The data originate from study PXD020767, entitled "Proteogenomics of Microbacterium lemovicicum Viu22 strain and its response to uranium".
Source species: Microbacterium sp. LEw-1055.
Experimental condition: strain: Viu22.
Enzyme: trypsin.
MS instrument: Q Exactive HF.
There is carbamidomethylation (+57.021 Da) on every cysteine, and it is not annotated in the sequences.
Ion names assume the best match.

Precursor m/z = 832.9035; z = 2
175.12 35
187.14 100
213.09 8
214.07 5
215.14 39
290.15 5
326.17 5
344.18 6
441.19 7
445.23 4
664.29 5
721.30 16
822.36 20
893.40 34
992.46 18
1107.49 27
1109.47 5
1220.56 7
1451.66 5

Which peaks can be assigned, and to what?
175.12 [y1 +R], 290.15 [y2 +D], 664.29 [y6], 721.30 [y7 +G], 822.36 [y8 +T], 893.40 [y9 +A], 992.46 [y10 +V], 1107.49 [y11 +D], 1220.56 [y12 +L], 215.14 [b2 +TI], 344.18 [b3 +E], 445.23 [b4 +T], 326.17 [b3-H2O], 187.14 [a2]

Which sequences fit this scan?
1) TIETLDVATGGTSEDR (99%)

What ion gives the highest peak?
Peak m/z 187.14 -> a2: the first 2 residues (TI), charge 1+, minus CO.